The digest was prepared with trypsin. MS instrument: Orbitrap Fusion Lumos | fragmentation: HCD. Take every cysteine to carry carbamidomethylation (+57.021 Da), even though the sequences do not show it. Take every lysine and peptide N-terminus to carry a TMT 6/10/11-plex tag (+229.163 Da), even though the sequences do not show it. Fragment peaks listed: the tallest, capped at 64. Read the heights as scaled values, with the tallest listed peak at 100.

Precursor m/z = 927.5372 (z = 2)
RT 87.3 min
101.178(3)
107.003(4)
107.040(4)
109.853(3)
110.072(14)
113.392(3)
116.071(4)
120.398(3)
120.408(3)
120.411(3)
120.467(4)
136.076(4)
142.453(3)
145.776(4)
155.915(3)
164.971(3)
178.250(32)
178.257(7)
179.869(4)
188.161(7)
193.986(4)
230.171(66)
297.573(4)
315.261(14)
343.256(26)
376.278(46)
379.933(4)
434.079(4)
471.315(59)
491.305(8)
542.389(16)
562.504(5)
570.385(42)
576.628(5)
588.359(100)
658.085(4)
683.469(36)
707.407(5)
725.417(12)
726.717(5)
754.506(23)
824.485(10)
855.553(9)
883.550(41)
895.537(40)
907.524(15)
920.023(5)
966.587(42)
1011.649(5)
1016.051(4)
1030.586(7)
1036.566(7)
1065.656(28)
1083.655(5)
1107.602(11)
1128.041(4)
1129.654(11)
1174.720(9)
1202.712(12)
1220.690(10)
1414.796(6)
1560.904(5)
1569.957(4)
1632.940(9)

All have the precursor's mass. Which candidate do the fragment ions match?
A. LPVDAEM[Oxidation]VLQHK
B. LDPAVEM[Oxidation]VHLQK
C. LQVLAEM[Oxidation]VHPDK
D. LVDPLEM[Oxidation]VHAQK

Which one? C, LQVLAEM[Oxidation]VHPDK. Matched b and y fragment ions: 2 for A, 2 for B, 13 for C and 2 for D.

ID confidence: very strong, 99%
Marked peaks:
  110.072 immonium H
  230.171 whole tag
  315.261 a1
  343.256 b1
  376.278 y1
  471.315 b2
  491.305 y2
  542.389 a3
  570.385 b3
  588.359 y3
  683.469 b4
  707.407 y4-H2O
  725.417 y4
  754.506 b5
  824.485 y5
  855.553 a6
  883.550 b6
  895.537 precursor-CH4SO²⁺
  907.524 y6-CH4SO
  966.587 b7-CH4SO
  1030.586 b7
  1036.566 y7-CH4SO
  1065.656 b8-CH4SO
  1107.602 y8-CH4SO
  1129.654 b8
  1202.712 b9-CH4SO
  1220.690 y9-CH4SO
  1414.796 b11-CH4SO